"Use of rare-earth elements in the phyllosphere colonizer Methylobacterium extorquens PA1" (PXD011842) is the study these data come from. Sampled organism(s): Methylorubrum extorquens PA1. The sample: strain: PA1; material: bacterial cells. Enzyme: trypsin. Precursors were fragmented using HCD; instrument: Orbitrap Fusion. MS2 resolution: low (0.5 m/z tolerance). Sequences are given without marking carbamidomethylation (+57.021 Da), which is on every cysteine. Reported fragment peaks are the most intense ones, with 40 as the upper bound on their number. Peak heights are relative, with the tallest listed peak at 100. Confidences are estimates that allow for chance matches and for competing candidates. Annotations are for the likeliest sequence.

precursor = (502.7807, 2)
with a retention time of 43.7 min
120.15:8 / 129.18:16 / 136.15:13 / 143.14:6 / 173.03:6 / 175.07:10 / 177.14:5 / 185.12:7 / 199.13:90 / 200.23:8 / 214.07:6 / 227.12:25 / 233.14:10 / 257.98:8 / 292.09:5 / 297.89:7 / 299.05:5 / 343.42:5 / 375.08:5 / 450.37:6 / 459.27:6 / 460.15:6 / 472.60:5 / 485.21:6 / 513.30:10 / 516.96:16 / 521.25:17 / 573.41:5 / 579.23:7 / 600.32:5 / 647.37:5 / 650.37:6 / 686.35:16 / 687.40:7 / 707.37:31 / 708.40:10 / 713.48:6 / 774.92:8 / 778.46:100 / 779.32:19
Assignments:
- y(8), 778.46
- a(2), 199.13
- y(7), 707.37
- b(2), 227.12
- y(8) 13C, 779.32
- y(5), 521.25
- y(7) 13C, 708.40
- y(1), 175.07
- imm(F), 120.15
- y(6), 650.37
Possible sequences: {"LIAGEAFGAR": "confident, 99%"}
Mods: none
Chemical formula: C45H73N13O13
Monoisotopic mass: 1003.5451 Da
Intensity explained: 59%
Bonds covered: 5 of 9
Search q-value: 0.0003
Stretches of unproven order: A6-A9